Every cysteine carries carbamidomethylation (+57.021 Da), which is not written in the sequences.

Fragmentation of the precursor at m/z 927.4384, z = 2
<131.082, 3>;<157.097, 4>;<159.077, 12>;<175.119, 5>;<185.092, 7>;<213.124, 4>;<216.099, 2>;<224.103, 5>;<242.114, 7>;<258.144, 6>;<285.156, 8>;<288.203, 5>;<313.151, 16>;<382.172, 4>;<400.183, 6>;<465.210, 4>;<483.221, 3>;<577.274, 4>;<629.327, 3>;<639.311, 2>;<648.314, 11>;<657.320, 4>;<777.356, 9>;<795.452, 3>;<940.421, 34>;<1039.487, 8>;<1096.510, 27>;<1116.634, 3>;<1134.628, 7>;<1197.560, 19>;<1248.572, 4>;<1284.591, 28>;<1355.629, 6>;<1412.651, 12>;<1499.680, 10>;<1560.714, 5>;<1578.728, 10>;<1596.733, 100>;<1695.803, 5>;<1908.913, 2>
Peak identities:
131.082	a2
157.097	int(GV)
159.077	b2
175.119	y1
185.092	int(PS)
216.099	int(SGA)
224.103	int(PSG-18)
242.114	int(PSG)
258.144	b3
288.203	y2
313.151	int(PSGA)
400.183	int(PSGAS)
577.274	y4
629.327	a8
639.311	b8-18
648.314	y5
657.320	b8
777.356	y6
940.421	y7
1039.487	y8
1096.510	y9
1197.560	y10
1284.591	y11
1355.629	y12
1412.651	y13
1499.680	y14
1578.728	y15-18
1596.733	y15
1695.803	y16
First choice: SAVPSGASTGVYEACELR (0.99)
Calculated monoisotopic mass: 1852.8625 Da | Bond coverage: 15 of 17 | Taxon: Trypanosoma brucei | Measured neutral mass: 1852.862 Da | Order taken from the database: S1-A2, C15-E16

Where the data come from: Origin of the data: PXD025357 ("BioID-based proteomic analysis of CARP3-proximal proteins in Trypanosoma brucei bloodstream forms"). The sample comes from Trypanosoma brucei. Conditions of this sample: material: cells; time: bloodstream form. Enzymatic digestion was performed using trypsin. The peptides were measured on Q Exactive. Fragments with a clear isotope pattern were recalculated as singly charged ions.